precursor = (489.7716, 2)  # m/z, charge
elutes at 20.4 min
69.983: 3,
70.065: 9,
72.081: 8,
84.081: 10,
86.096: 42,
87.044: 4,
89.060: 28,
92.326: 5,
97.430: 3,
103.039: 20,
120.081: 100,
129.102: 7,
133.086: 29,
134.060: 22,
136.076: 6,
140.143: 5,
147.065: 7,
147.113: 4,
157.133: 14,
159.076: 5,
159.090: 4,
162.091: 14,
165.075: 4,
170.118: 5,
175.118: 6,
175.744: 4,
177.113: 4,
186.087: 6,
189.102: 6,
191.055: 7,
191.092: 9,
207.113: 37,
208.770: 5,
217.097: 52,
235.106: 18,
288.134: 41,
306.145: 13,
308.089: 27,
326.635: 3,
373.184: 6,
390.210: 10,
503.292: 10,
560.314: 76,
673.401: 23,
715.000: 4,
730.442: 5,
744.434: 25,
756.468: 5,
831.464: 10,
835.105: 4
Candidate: FSALGLNTR
Conf.: 0.99
Share of listed intensity explained: 61% | Observed mass: 977.529 Da
Peak labels:
Imm-L/I 86.096
Imm-F 120.081
internal SA 159.076
y(1) 175.118
a(2) 207.113
b(2)-H2O 217.097
b(2) 235.106
b(3)-H2O 288.134
b(3) 306.145
y(3)-NH3 373.184
y(3) 390.210
y(4) 503.292
y(5) 560.314
y(6) 673.401
y(7) 744.434
y(8) 831.464

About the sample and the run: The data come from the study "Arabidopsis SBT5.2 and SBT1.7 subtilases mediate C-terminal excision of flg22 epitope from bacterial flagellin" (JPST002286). The sample: organism: Arabidopsis thaliana; strain: Columbia; material: native 2D gel piece of submerged culture medium; genotype: wild type; medium: B5 liquid medium with 1% sucrose; extract: in-gel Lys-C/trypsin digest. The protease used was trypsin. The fragmentation method was HCD, and the measurements were made on Q Exactive.